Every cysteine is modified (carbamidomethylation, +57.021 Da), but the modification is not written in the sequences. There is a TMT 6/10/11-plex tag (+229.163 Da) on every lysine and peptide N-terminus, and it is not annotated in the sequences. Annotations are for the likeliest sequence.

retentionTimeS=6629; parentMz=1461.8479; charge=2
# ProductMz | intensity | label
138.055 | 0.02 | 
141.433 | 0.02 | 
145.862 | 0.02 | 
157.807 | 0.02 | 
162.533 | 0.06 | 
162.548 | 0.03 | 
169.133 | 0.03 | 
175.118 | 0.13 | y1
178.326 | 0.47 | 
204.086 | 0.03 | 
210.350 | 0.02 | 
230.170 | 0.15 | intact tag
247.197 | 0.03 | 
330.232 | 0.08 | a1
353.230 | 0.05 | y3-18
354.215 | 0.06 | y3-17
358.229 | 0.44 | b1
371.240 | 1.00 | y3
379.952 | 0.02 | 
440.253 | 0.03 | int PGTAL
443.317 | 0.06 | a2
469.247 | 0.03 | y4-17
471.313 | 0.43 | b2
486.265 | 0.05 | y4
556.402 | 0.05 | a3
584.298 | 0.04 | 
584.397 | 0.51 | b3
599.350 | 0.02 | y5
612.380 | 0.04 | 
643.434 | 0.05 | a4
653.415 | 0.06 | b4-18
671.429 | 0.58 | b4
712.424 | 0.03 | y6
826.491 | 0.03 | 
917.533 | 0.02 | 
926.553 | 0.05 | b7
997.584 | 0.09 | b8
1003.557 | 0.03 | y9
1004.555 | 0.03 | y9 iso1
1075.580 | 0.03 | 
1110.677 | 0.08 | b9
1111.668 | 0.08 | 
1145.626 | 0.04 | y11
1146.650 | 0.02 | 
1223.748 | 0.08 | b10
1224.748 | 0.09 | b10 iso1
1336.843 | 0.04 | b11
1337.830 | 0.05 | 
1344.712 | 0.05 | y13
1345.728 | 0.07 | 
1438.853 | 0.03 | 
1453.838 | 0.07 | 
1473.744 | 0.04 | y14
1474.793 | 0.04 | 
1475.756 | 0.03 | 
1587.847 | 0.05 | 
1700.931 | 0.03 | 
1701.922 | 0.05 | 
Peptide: QLLSPGTALILLEAQAASGFLLDPVR, 0.99
Error: +0.7 ppm
Share of listed intensity explained: 76%
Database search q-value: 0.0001
Organism: Homo sapiens
Observed mass: 2921.681 Da
Order not fixed by the main ion series: P5-T7, A14-Q15, S18-F20, P24-V25

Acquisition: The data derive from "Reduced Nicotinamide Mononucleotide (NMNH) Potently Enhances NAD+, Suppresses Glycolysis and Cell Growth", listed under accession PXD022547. Species of origin: Homo sapiens. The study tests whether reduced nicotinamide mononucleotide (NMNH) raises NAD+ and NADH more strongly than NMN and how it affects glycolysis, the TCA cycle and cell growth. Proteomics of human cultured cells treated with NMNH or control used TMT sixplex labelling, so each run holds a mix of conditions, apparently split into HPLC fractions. Conditions of this sample: material: cultured cells. For digestion, trypsin was used. How were the spectra acquired? On Orbitrap Fusion Lumos, using HCD.